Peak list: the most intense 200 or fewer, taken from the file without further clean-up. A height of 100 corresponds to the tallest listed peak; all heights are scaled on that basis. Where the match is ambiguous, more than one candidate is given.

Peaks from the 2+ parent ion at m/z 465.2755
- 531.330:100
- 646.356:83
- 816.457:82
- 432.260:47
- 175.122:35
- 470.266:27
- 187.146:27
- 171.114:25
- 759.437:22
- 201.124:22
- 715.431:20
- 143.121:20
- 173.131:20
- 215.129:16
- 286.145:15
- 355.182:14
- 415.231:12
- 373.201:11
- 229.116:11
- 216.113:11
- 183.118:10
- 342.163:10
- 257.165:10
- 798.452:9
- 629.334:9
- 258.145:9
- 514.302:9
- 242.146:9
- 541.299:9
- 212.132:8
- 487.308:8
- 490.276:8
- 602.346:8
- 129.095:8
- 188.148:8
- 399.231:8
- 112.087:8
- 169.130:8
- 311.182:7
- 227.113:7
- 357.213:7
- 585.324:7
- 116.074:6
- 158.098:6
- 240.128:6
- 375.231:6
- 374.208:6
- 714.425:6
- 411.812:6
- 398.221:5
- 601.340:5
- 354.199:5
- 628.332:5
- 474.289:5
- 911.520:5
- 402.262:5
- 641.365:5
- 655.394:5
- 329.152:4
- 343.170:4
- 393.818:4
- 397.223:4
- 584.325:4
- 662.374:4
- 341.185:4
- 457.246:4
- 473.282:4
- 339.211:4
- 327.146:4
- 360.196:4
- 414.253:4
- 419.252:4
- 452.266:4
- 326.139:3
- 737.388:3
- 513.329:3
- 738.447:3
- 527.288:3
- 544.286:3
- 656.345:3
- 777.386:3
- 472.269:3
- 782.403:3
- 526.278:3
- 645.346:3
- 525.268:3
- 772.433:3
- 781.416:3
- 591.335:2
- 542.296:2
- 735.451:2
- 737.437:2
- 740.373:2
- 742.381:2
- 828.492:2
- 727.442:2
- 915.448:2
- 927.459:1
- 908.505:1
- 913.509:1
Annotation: 175.122 y1, 375.231 y3, 432.260 y4, 531.330 y5, 646.356 y6, 759.437 y7, 816.457 y8, 171.114 b2, 399.231 b4, 257.165 y2-NH3, 414.253 y4-H2O, 415.231 y4-NH3, 514.302 y5-NH3, 628.332 y6-H2O, 629.334 y6-NH3, 798.452 y8-H2O, 737.437 b8-H2O, 143.121 a2, 173.131 internal TV-CO, 201.124 internal TV, 258.145 internal VGT, 357.213 internal VGTV, 112.087 immonium R-NH3
Rank 1: LGLDVGTVR (high)
Mods: none; Share of listed intensity explained: 54%; Bond coverage: 7 of 8; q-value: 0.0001; Taxon: Corynebacterium glutamicum; Measured neutral mass: 928.536 Da; Order taken from the database: T7-V8

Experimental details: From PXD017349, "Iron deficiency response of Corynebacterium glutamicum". Species sampled: Corynebacterium glutamicum ATCC 13032. Sample details: strain: ATCC 13032; genotype: wild type; material: cells; medium: glucose minimal medium; time: late exponential phase; treatment: regular iron; dose: 36 µM iron. Peptides were generated by digestion with trypsin. Measurements were performed with TripleTOF 6600 as the instrument.